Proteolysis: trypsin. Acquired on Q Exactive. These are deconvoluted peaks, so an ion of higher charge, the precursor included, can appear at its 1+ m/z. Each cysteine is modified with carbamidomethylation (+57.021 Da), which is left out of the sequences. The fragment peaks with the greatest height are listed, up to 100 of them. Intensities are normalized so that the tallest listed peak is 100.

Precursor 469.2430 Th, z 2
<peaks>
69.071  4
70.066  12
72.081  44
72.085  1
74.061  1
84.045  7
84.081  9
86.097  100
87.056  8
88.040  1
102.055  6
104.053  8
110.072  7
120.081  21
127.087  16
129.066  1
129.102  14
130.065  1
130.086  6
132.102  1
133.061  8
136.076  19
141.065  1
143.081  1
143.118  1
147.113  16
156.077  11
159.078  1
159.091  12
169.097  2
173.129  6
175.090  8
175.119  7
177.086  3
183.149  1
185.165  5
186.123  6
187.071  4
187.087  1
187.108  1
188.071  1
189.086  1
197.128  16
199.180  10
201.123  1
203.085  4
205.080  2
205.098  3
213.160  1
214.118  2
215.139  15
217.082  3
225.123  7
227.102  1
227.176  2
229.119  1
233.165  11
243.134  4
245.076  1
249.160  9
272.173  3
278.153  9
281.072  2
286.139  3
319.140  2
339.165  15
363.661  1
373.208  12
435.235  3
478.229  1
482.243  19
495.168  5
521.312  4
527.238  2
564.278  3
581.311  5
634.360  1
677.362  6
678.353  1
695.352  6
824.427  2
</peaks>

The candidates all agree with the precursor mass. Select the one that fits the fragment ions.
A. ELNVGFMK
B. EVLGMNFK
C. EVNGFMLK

A. Matched b and y ions per candidate: 6 for A, 2 for B and 2 for C.

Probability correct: 99%
Ions assigned: 72.081 V immonium; 84.045 E-H2O immonium; 84.081 K-NH3 immonium; 86.097 L/I immonium; 87.056 N immonium; 102.055 a1; 104.053 M immonium; 120.081 F immonium; 129.102 y1-H2O; 130.086 y1-NH3; 147.113 y1; 186.123 int. NV-CO; 205.098 int. GF; 214.118 int. NV; 215.139 a2; 225.123 b2-H2O; 243.134 b2; 278.153 y2; 339.165 b3-H2O; 482.243 y4; 581.311 y5; 695.352 y6